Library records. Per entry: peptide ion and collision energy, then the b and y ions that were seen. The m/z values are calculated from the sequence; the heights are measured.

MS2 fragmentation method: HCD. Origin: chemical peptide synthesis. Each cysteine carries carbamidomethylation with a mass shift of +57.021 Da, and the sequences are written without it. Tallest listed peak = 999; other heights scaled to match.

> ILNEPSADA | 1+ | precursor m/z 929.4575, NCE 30
picco 205.08: 30 (y2)
picco 227.18: 100 (b2)
picco 276.12: 40 (y3)
picco 341.22: 180 (b3)
picco 363.15: 40 (y4)
picco 460.20: 999 (y5)
picco 470.26: 100 (b4)
picco 589.25: 40 (y6)
picco 725.38: 20 (b7)

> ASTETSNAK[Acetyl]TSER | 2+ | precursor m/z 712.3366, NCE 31
picco 159.08: 80 (b2)
picco 175.12: 130 (y1)
picco 260.12: 50 (b3)
picco 304.16: 60 (y2)
picco 389.17: 70 (b4)
picco 391.19: 270 (y3)
picco 424.22: 20 (y7(2+))
picco 467.73: 20 (y8(2+))
picco 490.21: 50 (b5)
picco 492.24: 519 (y4)
picco 518.26: 50 (y9(2+))
picco 577.25: 10 (b6)
picco 582.78: 10 (y10(2+))
picco 633.30: 30 (y11(2+))
picco 662.35: 490 (y5)
picco 676.82: 20 (y12(2+))
picco 691.29: 20 (b7)
picco 733.38: 450 (y6)
picco 762.33: 40 (b8)
picco 847.43: 490 (y7)
picco 932.43: 10 (b9)
picco 934.46: 959 (y8)
picco 1035.51: 999 (y9)
picco 1164.55: 280 (y10)
picco 1265.60: 90 (y11)

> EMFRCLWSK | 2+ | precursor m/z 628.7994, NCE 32
picco 147.11: 539 (y1)
picco 234.14: 999 (y2)
picco 261.09: 90 (b2)
picco 419.19: 20 (b6(2+))
picco 420.22: 280 (y3)
picco 498.76: 90 (y7(2+))
picco 512.23: 80 (b7(2+))
picco 533.31: 40 (y4)
picco 564.28: 280 (y8(2+))
picco 693.34: 80 (y5)
picco 724.29: 160 (b5)
picco 837.37: 639 (b6)
picco 849.44: 70 (y6)
picco 1023.45: 679 (b7)
picco 1110.49: 340 (b8)
picco 1127.55: 50 (y8)

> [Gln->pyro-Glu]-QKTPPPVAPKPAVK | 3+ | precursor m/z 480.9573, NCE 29
picco 147.11: 90 (y1)
picco 240.13: 390 (b2)
picco 246.18: 20 (y2)
picco 268.15: 50 (b5(2+))
picco 316.67: 120 (b6(2+))
picco 320.21: 180 (y6(2+))
picco 341.18: 310 (b3)
picco 355.73: 110 (y7(2+))
picco 366.21: 40 (b7(2+))
picco 401.73: 10 (b8(2+))
picco 414.27: 190 (y4)
picco 438.23: 80 (b4)
picco 453.79: 150 (y9(2+))
picco 502.32: 769 (y10(2+))
picco 535.29: 180 (b5)
picco 542.37: 40 (y5)
picco 550.84: 999 (y11(2+))
picco 598.35: 20 (b12(2+))
picco 601.37: 200 (y12(2+))
picco 632.34: 80 (b6)
picco 639.42: 320 (y6)
picco 647.88: 20 (b13(2+))
picco 710.46: 160 (y7)
picco 731.41: 90 (b7)
picco 802.45: 40 (b8)
picco 809.52: 40 (y8)
picco 906.58: 120 (y9)
picco 1003.63: 90 (y10)

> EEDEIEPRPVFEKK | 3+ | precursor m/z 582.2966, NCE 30
picco 147.11: 210 (y1)
picco 259.09: 50 (b2)
picco 275.21: 150 (y2)
picco 374.12: 10 (b3)
picco 500.80: 999 (y8(2+))
picco 551.32: 10 (y4)
picco 565.32: 659 (y9(2+))
picco 621.86: 579 (y10(2+))
picco 686.39: 220 (y11(2+))
picco 743.90: 509 (y12(2+))
picco 747.44: 40 (y6)
picco 808.42: 80 (y13(2+))
picco 1000.59: 40 (y8)

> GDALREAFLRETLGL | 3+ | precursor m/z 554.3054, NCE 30
picco 132.10: 450 (y1)
picco 173.06: 30 (b2)
picco 189.12: 549 (y2)
picco 244.09: 20 (b3)
picco 302.21: 20 (y3)
picco 357.18: 10 (b4)
picco 513.28: 10 (b5)
picco 565.31: 50 (b10(2+))
picco 629.83: 50 (b11(2+))
picco 642.32: 20 (b6)
picco 652.87: 20 (y11(2+))
picco 680.35: 420 (b12(2+))
picco 688.40: 70 (y6)
picco 709.41: 50 (y12(2+))
picco 713.36: 30 (b7)
picco 736.90: 609 (b13(2+))
picco 744.93: 130 (y13(2+))
picco 765.41: 999 (b14(2+))
picco 801.48: 60 (y7)
picco 860.43: 30 (b8)
picco 948.55: 30 (y8)

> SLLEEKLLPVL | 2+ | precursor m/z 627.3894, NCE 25
picco 132.10: 190 (y1)
picco 201.12: 400 (b2)
picco 231.17: 30 (y2)
picco 314.21: 110 (b3)
picco 328.22: 779 (y3)
picco 441.31: 50 (y4)
picco 443.25: 60 (b4)
picco 463.78: 40 (b8(2+))
picco 512.31: 310 (b9(2+))
picco 527.33: 140 (y9(2+))
picco 561.84: 90 (b10(2+))
picco 572.29: 50 (b5)
picco 682.49: 50 (y6)
picco 700.39: 50 (b6)
picco 811.53: 180 (y7)
picco 813.47: 180 (b7)
picco 926.56: 999 (b8)
picco 940.57: 300 (y8)
picco 1053.66: 300 (y9)
picco 1122.68: 210 (b10)

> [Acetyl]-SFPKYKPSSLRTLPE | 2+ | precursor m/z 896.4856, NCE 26
picco 245.11: 180 (y2)
picco 277.12: 20 (b2)
picco 358.20: 10 (y3)
picco 374.17: 50 (b3)
picco 502.27: 40 (b4)
picco 564.32: 10 (y10(2+))
picco 615.35: 20 (y5)
picco 645.86: 30 (y11(2+))
picco 665.33: 350 (b5)
picco 667.37: 40 (b11(2+))
picco 709.90: 40 (y12(2+))
picco 717.89: 30 (b12(2+))
picco 728.43: 20 (y6)
picco 758.43: 929 (y13(2+))
picco 774.43: 490 (b13(2+))
picco 793.42: 230 (b6)
picco 815.46: 30 (y7)
picco 822.96: 60 (b14(2+))
picco 831.96: 220 (y14(2+))
picco 890.48: 10 (b7)
picco 902.49: 30 (y8)
picco 999.55: 999 (y9)
picco 1127.64: 280 (y10)
picco 1290.71: 210 (y11)
picco 1418.80: 40 (y12)
picco 1515.85: 40 (y13)
picco 1547.86: 30 (b13)

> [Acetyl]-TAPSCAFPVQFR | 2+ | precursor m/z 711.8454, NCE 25
picco 175.12: 30 (y1)
picco 312.16: 20 (b3)
picco 322.19: 40 (y2)
picco 399.19: 20 (b4)
picco 450.25: 30 (y3)
picco 512.76: 30 (y8(2+))
picco 549.31: 10 (y4)
picco 559.22: 20 (b5)
picco 604.80: 999 (y10(2+))
picco 630.26: 70 (b6)
picco 640.32: 300 (y11(2+))
picco 646.37: 460 (y5)
picco 777.32: 20 (b7)
picco 793.44: 190 (y6)
picco 864.47: 110 (y7)
picco 1024.50: 70 (y8)
picco 1111.54: 60 (y9)
picco 1208.59: 60 (y10)

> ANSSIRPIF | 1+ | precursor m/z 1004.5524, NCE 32
picco 186.09: 60 (b2)
picco 273.12: 70 (b3)
picco 360.15: 80 (b4)
picco 376.22: 310 (y3)
picco 473.24: 60 (b5)
picco 532.32: 100 (y4)
picco 629.34: 999 (b6)
picco 819.47: 80 (y7)
picco 839.47: 290 (b8)